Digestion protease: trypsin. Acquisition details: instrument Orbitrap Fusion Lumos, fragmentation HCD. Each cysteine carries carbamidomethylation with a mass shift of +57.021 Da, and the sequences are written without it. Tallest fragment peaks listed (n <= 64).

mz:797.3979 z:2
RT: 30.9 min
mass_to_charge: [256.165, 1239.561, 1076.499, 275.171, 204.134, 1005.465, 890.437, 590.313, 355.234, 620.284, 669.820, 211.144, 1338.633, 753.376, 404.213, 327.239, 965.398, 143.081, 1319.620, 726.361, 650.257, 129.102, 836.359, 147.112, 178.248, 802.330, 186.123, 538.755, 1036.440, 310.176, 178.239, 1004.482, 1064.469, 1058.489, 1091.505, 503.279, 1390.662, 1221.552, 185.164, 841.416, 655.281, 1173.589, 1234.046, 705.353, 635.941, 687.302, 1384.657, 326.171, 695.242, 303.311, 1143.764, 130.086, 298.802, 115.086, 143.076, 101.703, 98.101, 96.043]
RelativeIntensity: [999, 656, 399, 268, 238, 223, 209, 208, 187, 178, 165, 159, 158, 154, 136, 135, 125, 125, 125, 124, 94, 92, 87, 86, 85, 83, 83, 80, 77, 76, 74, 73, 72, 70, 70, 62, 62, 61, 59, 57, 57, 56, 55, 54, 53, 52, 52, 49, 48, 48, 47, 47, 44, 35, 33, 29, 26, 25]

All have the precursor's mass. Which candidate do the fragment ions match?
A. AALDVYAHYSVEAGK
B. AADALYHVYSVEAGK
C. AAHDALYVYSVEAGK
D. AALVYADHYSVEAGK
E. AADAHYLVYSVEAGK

D - AALVYADHYSVEAGK. The number of matched b and y ions is 18 for A, 14 for B, 14 for C, 24 for D and 14 for E.

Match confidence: 0.99
Fragment ions:
mz,ion
115.086,a2
129.102,y1-H2O
130.086,y1-NH3
143.081,b2
147.112,y1
186.123,y2-H2O
204.134,y2
256.165,b3
275.171,y3
327.239,a4
355.234,b4
404.213,y4
503.279,y5
538.755,y10 2+
590.313,y6
620.284,y11 2+
669.820,y12 2+
726.361,y13 2+
753.376,y7
841.416,b8
890.437,y8
1004.482,b9
1005.465,y9
1058.489,y10-H2O
1076.499,y10
1091.505,b10
1221.552,y11-H2O
1239.561,y11
1319.620,b12
1338.633,y12
1390.662,b13